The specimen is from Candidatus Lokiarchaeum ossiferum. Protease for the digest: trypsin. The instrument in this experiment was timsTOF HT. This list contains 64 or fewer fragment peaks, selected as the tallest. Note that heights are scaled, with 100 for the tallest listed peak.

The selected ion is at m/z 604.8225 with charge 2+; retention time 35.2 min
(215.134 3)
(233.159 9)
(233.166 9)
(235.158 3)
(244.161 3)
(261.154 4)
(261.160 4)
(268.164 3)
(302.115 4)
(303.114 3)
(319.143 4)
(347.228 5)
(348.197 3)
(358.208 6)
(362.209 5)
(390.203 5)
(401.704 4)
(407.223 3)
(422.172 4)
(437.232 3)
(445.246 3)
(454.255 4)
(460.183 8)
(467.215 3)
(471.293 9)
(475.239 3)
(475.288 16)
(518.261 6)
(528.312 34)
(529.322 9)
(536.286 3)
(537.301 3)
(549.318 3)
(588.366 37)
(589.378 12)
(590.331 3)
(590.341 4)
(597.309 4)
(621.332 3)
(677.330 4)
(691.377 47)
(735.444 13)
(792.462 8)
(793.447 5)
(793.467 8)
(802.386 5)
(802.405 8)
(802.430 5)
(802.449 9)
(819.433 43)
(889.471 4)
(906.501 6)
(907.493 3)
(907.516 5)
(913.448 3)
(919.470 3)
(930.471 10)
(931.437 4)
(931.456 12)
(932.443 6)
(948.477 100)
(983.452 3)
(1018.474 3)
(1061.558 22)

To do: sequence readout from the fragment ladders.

The precursor appears at m/z 604.8225 with charge 2+; its neutral mass is 1207.630 Da.

Take water plus a proton (19.018) as the start and read the y series from the C-terminus:
y2 244.161: +225.143 = possibly K + P
y3 358.208: +114.047 = N
y4 471.293: +113.085 = L/I
y5 528.312: +57.019 = G
y6 691.377: +163.065 = Y
y7 819.433: +128.056 = Q
y8 948.477: +129.044 = E
y9 1061.558: +113.081 = L/I
From the last y ion to the intact peptide (MH+): 147.08 = F

b ladder (N-terminus first), start = proton (1.007):
b2 261.160: +260.153 = possibly F + L/I
b3 390.203: +129.043 = E
b4 518.261: +128.058 = Q

That gives FLEQYGLN[225.143 Da]; these steps do not settle the rest. Leu and Ile weigh the same, so both are written L.

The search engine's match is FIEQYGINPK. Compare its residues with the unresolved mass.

Gap 225.143 -> PK (225.148)
Calculated mass 1207.624 Da; observed 1207.630 Da.

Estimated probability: 99%
Matched peaks:
* 233.166 = a2
* 244.161 = y2
* 261.160 = b2
* 358.208 = y3
* 362.209 = a3
* 390.203 = b3
* 401.704 = y7-17^2
* 471.293 = y4
* 518.261 = b4
* 528.312 = y5
* 691.377 = y6
* 802.405 = y7-17
* 819.433 = y7
* 930.471 = y8-18
* 931.456 = y8-17
* 948.477 = y8
* 1061.558 = y9